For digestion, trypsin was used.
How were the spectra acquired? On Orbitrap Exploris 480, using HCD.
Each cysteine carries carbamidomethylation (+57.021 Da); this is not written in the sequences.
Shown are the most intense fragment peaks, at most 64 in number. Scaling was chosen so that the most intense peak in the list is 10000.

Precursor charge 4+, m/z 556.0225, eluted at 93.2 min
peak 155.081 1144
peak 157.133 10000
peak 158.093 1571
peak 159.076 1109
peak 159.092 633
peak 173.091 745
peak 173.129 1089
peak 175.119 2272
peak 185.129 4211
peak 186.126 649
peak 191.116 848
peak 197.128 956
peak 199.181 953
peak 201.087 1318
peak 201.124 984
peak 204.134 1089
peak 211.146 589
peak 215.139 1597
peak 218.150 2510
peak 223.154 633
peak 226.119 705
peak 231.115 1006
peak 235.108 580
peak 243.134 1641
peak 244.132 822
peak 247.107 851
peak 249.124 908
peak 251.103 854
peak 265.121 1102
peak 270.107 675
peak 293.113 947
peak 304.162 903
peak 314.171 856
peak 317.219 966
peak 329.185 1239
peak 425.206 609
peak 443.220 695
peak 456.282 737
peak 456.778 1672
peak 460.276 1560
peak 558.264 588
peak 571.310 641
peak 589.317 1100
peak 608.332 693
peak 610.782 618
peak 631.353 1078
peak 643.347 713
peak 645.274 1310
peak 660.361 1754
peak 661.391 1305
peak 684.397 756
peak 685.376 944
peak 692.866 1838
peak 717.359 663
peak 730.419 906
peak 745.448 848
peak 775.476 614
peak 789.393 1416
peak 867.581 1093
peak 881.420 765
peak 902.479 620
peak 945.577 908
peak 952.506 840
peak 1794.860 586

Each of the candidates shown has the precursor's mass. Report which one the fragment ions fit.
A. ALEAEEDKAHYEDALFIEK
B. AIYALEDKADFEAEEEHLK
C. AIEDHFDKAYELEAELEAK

C - AIEDHFDKAYELEAELEAK.

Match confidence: confident
Identified fragments:
157.133,a2
185.129,b2
201.124,y2-NH3
218.150,y2
314.171,b3
329.185,y3-H2O
460.276,y4
571.310,y5-H2O
589.317,y5
660.361,y6
717.359,y18+++
789.393,y7
902.479,y8